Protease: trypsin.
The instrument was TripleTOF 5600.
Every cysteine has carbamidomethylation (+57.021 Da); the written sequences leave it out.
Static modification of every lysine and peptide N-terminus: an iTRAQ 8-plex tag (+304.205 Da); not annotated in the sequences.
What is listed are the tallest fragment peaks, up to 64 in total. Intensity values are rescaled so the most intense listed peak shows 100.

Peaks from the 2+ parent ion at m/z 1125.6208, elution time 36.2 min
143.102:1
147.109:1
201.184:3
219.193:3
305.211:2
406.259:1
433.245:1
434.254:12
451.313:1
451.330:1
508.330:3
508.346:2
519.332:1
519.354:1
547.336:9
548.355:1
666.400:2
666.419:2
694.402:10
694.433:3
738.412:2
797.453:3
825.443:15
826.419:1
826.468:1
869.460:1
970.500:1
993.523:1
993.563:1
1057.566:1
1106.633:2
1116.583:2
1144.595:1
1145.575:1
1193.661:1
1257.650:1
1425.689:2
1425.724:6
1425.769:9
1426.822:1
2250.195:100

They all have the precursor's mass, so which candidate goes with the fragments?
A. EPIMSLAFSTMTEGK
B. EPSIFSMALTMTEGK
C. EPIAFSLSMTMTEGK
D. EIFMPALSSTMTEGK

D, EIFMPALSSTMTEGK.

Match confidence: near certain, 99%
Peaks accounted for: [(305.211, "whole tag"), (406.259, "a1"), (434.254, "b1"), (451.313, "y1"), (508.346, "y2"), (519.354, "a2"), (547.336, "b2"), (666.419, "a3"), (694.402, "b3"), (738.412, "y4"), (797.453, "a4"), (825.443, "b4"), (869.460, "y5"), (970.500, "y6"), (993.523, "b6"), (1057.566, "y7"), (1106.633, "b7"), (1116.583, "p-H2O++"), (1144.595, "y8"), (1193.661, "b8"), (1257.650, "y9"), (1425.769, "y11"), (2250.195, "p")]